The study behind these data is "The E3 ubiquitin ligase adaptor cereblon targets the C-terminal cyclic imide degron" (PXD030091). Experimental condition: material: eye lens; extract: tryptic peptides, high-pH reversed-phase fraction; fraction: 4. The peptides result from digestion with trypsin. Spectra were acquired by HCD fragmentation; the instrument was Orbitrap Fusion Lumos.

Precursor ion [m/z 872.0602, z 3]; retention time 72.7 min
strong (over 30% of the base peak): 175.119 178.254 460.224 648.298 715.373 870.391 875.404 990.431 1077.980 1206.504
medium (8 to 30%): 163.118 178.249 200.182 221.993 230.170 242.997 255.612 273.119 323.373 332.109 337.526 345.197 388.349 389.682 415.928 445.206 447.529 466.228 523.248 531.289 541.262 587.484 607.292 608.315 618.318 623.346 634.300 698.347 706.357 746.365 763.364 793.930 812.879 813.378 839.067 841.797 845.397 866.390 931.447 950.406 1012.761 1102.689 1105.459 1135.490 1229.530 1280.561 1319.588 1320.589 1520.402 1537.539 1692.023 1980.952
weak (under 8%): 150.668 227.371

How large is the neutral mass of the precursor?
A neutral mass of 2613.159 Da follows from (m/z − 1.00728) × 3.

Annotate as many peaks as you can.
175.119 is y1; 531.289 is y4; 618.318 is y5; 715.373 is y6; 875.404 is y7; 990.431 is y8; 1105.459 is y9; 1206.504 is y10; 1319.588 is y11; 1077.980 is y18++; 1135.490 is y19++; 345.197 is b1; 460.224 is b2; 607.292 is b3; 648.298 is b9++; 812.879 is b12++; 870.391 is b13++; 950.406 is b14++; 273.119 is y2-NH3; 698.347 is y6-NH3; 746.365 is b4-NH3; 931.447 is b6-NH3; 466.228 is b6-NH3++; 866.390 is precursor-NH3+++; 332.109 is int TDD; 541.262 is int PSLQD; 230.170 is tag ion; 813.378 is b12++ isotope; 1320.589 is y11 isotope

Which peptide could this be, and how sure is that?
[+229.1629]-DDFRGQMSEITDDC[+57.0215]PSLQDR
How sure: 99%

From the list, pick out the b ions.
b1, b2, b3, b9, b12, b13 and b14.

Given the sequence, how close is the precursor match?
The mass error is -1.9 ppm, as the calculated m/z is 872.0619.